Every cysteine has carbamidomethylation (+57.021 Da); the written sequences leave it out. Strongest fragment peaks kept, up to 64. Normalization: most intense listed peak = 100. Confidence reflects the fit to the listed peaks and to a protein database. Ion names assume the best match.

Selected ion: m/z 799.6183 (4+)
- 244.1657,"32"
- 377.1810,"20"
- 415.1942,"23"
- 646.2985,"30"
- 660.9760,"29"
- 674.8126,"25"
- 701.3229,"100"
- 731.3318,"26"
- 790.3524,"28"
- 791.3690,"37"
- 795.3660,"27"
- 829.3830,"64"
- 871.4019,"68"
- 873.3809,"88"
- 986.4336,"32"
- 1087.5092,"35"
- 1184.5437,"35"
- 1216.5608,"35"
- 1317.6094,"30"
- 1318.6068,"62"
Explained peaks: y_3 +SDR (377.1810); y_7 (873.3809); y_9 +TL (1087.5092); y_10 +E (1216.5608); y_11 +T (1317.6094); b_7 (701.3229); b_8 +Q (829.3830); b_8 2+ (415.1942); b_14 2+ (646.2985); b_15 2+ +G (674.8126); b_19 2+ (871.4019); p-NH3 4+ (795.3660)
Top candidate: TGRGEAEQPGGGGHGPAPQHTETLGFYESDR
Confidence: highly likely
Alternative assignments: none
Mods: none
Precursor mass error: +1.2 ppm
Share of listed intensity explained: 66%
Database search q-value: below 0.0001
From protein: Transmembrane anterior posterior transformation protein 1 (Tapt1, Q4VBD2)
Protein positions: 24-54
Measured neutral mass: 3194.444 Da

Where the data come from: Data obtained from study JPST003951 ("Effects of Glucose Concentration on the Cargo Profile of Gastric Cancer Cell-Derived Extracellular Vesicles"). Organism of origin: Mus musculus. Recorded for this sample: strain: GAN-KP gastric cancer cells; material: extracellular vesicles from conditioned medium. Digestion of the proteins employed trypsin. For these measurements the instrument was Q Exactive.